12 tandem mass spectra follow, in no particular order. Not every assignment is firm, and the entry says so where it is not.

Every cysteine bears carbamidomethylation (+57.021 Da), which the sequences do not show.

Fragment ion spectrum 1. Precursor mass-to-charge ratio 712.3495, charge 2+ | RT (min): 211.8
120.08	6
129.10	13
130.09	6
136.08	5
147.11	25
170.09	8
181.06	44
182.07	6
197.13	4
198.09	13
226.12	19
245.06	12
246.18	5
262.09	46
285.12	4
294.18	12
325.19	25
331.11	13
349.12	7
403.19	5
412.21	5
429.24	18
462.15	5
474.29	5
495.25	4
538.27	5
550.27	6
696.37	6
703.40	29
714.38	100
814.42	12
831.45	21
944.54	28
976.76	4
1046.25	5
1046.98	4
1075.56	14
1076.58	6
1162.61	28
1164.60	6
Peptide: NM[+15.9949]SMLQTQDLVK - 0.99
Elemental formula: C58H102N16O21S2 | Calculated mass: 1422.6847 Da | Share of listed intensity explained: 46%
Explained peaks: y1-H2O at 129.10 | y1-NH3 at 130.09 | y1 at 147.11 | b2-CH4SO at 198.09 | b2-NH3 at 245.06 | y2 at 246.18 | b2 at 262.09 | b3-CH4SO at 285.12 | b3-H2O at 331.11 | b3 at 349.12 | b4-H2O at 462.15 | y4 at 474.29 | y6 at 703.40 | y7-NH3 at 814.42 | y7 at 831.45 | y8 at 944.54 | y10 at 1162.61

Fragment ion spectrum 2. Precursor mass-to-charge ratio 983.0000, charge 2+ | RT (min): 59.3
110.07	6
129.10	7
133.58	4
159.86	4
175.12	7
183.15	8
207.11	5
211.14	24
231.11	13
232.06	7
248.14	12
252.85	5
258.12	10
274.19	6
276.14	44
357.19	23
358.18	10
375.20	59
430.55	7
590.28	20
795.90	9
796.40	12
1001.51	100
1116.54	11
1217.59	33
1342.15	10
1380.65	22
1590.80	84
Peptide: QFVPLYTDPQEVLEMR - 0.90
Elemental formula: C89H137N21O27S | Calculated mass: 1963.9713 Da | Share of listed intensity explained: 84%
Explained peaks: y1 at 175.12 | PL-CO internal at 183.15 | PL internal at 211.14 | a2 at 248.14 | b2-H2O at 258.12 | b2 at 276.14 | b3-H2O at 357.19 | b3-NH3 at 358.18 | b3 at 375.20 | y13++ at 795.90 | y13++ iso1 at 796.40 | y8 at 1001.51 | y9 at 1116.54 | y10 at 1217.59 | y11 at 1380.65 | y13 at 1590.80

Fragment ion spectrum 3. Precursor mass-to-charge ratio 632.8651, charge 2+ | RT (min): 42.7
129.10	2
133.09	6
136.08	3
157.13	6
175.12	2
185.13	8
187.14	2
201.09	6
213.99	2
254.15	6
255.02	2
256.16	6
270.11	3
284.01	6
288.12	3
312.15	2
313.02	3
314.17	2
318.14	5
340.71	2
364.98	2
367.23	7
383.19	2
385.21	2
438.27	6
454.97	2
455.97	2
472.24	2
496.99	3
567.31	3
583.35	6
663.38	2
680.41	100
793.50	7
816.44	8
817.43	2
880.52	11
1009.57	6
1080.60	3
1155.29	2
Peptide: ALAESLPPPTLR - 0.99
Elemental formula: C57H97N15O17 | Calculated mass: 1263.7187 Da | Share of listed intensity explained: 70%
Explained peaks: a2 at 157.13 | y1 at 175.12 | b2 at 185.13 | AE internal at 201.09 | b3 at 256.16 | AES-H2O internal at 270.11 | AES internal at 288.12 | LAE internal at 314.17 | y6++ at 340.71 | b4 at 385.21 | b5 at 472.24 | b6-H2O at 567.31 | y5 at 583.35 | y6-NH3 at 663.38 | y6 at 680.41 | y7 at 793.50 | y8 at 880.52 | y9 at 1009.57 | y10 at 1080.60

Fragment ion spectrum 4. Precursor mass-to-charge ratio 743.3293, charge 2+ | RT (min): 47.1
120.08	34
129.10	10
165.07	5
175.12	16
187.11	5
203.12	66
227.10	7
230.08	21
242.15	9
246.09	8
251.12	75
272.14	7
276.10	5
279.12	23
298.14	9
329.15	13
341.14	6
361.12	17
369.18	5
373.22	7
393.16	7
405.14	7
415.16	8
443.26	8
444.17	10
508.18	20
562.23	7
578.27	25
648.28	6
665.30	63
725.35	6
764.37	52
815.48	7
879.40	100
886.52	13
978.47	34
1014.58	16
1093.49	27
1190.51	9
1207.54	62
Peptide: FMNDVDVSGTMNR - 0.99
Elemental formula: C60H96N18O22S2 | Calculated mass: 1484.6388 Da | Share of listed intensity explained: 76%
Explained peaks: immonium F at 120.08 | y1 at 175.12 | VS internal at 187.11 | ND internal at 230.08 | MN internal at 246.09 | a2 at 251.12 | y2-NH3 at 272.14 | b2 at 279.12 | NDV internal at 329.15 | MND internal at 361.12 | b3 at 393.16 | NDVD internal at 444.17 | b4 at 508.18 | y5 at 578.27 | y6-NH3 at 648.28 | y6 at 665.30 | y7 at 764.37 | y8 at 879.40 | y9 at 978.47 | y10 at 1093.49 | y11-NH3 at 1190.51 | y11 at 1207.54

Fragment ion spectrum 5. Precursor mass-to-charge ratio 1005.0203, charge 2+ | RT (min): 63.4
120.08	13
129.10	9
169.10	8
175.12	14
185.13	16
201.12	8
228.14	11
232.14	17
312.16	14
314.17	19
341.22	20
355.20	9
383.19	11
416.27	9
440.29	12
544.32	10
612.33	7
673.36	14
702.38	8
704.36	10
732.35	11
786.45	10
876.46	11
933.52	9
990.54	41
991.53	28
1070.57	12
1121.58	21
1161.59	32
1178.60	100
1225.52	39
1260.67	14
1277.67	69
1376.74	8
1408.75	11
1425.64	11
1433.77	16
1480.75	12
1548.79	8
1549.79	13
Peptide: LAEFDGVVGMGFIEQAIGR - 0.99
Elemental formula: C90H141N23O27S | Calculated mass: 2008.0088 Da | Share of listed intensity explained: 65%
Explained peaks: immonium F at 120.08 | y1 at 175.12 | b2 at 185.13 | y2 at 232.14 | b3 at 314.17 | y4 at 416.27 | y5 at 544.32 | y6 at 673.36 | a7 at 704.36 | b7 at 732.35 | y7 at 786.45 | y8 at 933.52 | y9 at 990.54 | y10 at 1121.58 | y11-NH3 at 1161.59 | y11 at 1178.60 | y12 at 1277.67 | y13 at 1376.74 | y14 at 1433.77 | y15 at 1548.79 | y15 iso1 at 1549.79

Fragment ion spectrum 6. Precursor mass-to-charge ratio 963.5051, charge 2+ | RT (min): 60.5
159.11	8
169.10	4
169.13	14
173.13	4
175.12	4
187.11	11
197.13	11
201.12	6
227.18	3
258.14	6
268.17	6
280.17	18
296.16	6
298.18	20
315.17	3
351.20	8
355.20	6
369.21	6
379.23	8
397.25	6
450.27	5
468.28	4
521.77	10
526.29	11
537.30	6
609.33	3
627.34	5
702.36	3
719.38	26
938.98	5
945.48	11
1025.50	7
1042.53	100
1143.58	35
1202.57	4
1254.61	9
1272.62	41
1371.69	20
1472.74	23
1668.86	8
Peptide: SVAPVTVETPPEPGATAFR - 0.99
Elemental formula: C86H136N22O28 | Calculated mass: 1924.9894 Da | Share of listed intensity explained: 91%
Explained peaks: a2 at 159.11 | b2-H2O at 169.10 | PV-CO internal at 169.13 | VT-CO internal at 173.13 | y1 at 175.12 | b2 at 187.11 | PV internal at 197.13 | VT internal at 201.12 | b3 at 258.14 | VAP internal at 268.17 | PVT-H2O internal at 280.17 | TPP internal at 296.16 | PVT internal at 298.18 | b4 at 355.20 | APVT internal at 369.21 | PVTV internal at 397.25 | y10++ at 521.77 | PVTVE internal at 526.29 | b6-H2O at 537.30 | PVTVET internal at 627.34 | y7-NH3 at 702.36 | y7 at 719.38 | y9 at 945.48 | y10-NH3 at 1025.50 | y10 at 1042.53 | y11 at 1143.58 | y12-H2O at 1254.61 | y12 at 1272.62 | y13 at 1371.69 | y14 at 1472.74 | y16 at 1668.86

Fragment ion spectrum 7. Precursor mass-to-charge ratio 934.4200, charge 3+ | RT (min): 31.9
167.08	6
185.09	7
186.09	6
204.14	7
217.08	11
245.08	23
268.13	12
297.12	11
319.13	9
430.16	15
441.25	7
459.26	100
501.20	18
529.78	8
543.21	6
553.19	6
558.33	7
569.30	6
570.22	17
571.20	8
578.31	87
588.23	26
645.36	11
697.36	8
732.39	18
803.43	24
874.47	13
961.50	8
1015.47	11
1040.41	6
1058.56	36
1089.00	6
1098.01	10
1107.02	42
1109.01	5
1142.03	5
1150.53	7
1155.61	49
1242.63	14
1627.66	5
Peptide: EGQASPCTPSTPSVCSPPSAASSVPSAGK - 0.90
Elemental formula: C114H185N33O45S2 | Calculated mass: 2800.2644 Da | Share of listed intensity explained: 57%
Explained peaks: SP-H2O internal at 167.08 | SP internal at 185.09 | GQ internal at 186.09 | y2 at 204.14 | b3-H2O at 297.12 | y5-H2O at 441.25 | y5 at 459.26 | y12++ at 529.78 | y6 at 558.33 | y13-H2O++ at 569.30 | y13++ at 578.31 | y7 at 645.36 | y8 at 732.39 | y9 at 803.43 | y10 at 874.47 | y11 at 961.50 | y13 at 1155.61 | y14 at 1242.63

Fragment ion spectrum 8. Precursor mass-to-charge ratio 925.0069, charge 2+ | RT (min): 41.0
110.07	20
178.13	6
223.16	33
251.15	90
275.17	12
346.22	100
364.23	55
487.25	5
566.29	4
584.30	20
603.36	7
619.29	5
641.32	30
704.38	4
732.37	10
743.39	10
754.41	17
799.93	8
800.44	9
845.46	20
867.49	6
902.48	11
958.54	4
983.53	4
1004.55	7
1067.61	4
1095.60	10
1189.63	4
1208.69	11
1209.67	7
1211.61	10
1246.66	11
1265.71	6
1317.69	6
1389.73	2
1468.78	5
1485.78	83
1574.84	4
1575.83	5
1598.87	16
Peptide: HLLPAAGGQHLLGPPDGAK - 0.99
Elemental formula: C83H133N25O23 | Calculated mass: 1848.0006 Da | Share of listed intensity explained: 90%
Explained peaks: immonium H at 110.07 | a2 at 223.16 | b2 at 251.15 | y3 at 275.17 | b3-H2O at 346.22 | b3 at 364.23 | y5 at 487.25 | y6-H2O at 566.29 | y6 at 584.30 | b6 at 603.36 | y7 at 641.32 | y16++ at 743.39 | y8 at 754.41 | y17++ at 799.93 | y17++ iso1 at 800.44 | b9 at 845.46 | y9 at 867.49 | y10 at 1004.55 | a11 at 1067.61 | b11 at 1095.60 | y12 at 1189.63 | b12 at 1208.69 | y13 at 1246.66 | b13 at 1265.71 | y14 at 1317.69 | y16 at 1485.78 | b16 at 1574.84 | b16 iso1 at 1575.83 | y17 at 1598.87

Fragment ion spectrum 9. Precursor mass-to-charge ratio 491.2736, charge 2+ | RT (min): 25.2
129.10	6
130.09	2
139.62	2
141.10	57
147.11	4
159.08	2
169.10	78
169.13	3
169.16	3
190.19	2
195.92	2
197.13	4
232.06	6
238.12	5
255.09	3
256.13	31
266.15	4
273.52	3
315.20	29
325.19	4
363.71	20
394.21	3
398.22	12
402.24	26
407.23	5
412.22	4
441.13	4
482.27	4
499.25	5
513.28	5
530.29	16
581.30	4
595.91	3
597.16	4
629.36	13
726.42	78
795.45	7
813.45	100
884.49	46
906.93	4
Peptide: PASPVQSPAK - 0.99
Elemental formula: C43H72N12O14 | Calculated mass: 980.5291 Da | Share of listed intensity explained: 90%
Explained peaks: y1-H2O at 129.10 | y1-NH3 at 130.09 | a2 at 141.10 | y1 at 147.11 | AS internal at 159.08 | b2 at 169.10 | PV-CO internal at 169.13 | PV internal at 197.13 | b3-H2O at 238.12 | b3 at 256.13 | y3 at 315.20 | PVQ internal at 325.19 | y7++ at 363.71 | y8-H2O++ at 398.22 | y4 at 402.24 | y8++ at 407.23 | SPVQ internal at 412.22 | precursor-H2O++ at 482.27 | y5 at 530.29 | y6 at 629.36 | y7 at 726.42 | y8 at 813.45 | y9 at 884.49

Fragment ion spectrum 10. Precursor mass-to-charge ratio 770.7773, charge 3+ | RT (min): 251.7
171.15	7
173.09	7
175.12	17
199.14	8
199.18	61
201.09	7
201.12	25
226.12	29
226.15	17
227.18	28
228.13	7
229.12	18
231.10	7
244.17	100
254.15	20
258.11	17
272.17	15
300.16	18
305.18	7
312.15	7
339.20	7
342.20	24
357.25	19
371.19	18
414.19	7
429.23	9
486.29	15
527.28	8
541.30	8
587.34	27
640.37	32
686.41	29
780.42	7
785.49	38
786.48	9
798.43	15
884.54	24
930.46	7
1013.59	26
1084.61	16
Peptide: LLDAAGVASLLTTAEVVVTEIPK - 0.99
Elemental formula: C104H180N24O34 | Calculated mass: 2309.3094 Da | Share of listed intensity explained: 83%
Explained peaks: VV-CO internal at 171.15 | TA internal at 173.09 | VV internal at 199.14 | a2 at 199.18 | AE internal at 201.09 | SL internal at 201.12 | y2-H2O at 226.15 | b2 at 227.18 | AGV internal at 228.13 | LD internal at 229.12 | TE internal at 231.10 | y2 at 244.17 | DAA internal at 258.11 | LDA internal at 300.16 | b3 at 342.20 | y3 at 357.25 | LDAA internal at 371.19 | VVTE internal at 429.23 | y4 at 486.29 | b6 at 541.30 | y5 at 587.34 | b7 at 640.37 | y6 at 686.41 | b9-H2O at 780.42 | y7 at 785.49 | b9 at 798.43 | y8 at 884.54 | y9 at 1013.59 | y10 at 1084.61

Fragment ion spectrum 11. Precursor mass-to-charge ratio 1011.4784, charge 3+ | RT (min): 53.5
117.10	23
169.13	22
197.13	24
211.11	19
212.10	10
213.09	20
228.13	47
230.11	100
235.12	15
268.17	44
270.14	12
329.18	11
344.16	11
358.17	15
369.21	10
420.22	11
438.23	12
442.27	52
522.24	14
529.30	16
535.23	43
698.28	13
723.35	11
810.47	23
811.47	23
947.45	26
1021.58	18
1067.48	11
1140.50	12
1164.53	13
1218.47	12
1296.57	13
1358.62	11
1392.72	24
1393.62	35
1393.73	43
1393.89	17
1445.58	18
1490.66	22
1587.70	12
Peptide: VQTQQYYPHGENPPPPGFIMHGNVNPN - 0.60
Explained peaks: b2-NH3 at 211.11 | y2-H2O at 212.10 | y2-NH3 at 213.09 | b2 at 228.13 | y2 at 230.11 | b3 at 329.18 | y3 at 344.16 | QTQ internal at 358.17 | PHGEN internal at 535.23 | b25-NH3++ at 1393.62

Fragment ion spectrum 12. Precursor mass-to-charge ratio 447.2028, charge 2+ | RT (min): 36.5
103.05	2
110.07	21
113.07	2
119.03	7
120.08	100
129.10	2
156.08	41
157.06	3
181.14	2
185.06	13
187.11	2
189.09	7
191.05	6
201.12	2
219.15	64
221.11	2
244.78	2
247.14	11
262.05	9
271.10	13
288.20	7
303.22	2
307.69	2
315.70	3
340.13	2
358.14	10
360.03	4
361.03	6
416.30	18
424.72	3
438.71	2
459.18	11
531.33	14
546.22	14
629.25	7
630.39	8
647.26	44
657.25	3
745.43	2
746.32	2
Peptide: FVTSTSDH - 0.99
Elemental formula: C38H56N10O15 | Calculated mass: 892.3927 Da | Share of listed intensity explained: 73%
Explained peaks: immonium H at 110.07 | immonium F at 120.08 | y1 at 156.08 | TS internal at 189.09 | VT internal at 201.12 | a2 at 219.15 | b2 at 247.14 | y2 at 271.10 | y3-H2O at 340.13 | y3 at 358.14 | y4 at 459.18 | y5 at 546.22 | y6-H2O at 629.25 | y6 at 647.26

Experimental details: The sample was prepared from Homo sapiens. Fragmentation type: HCD.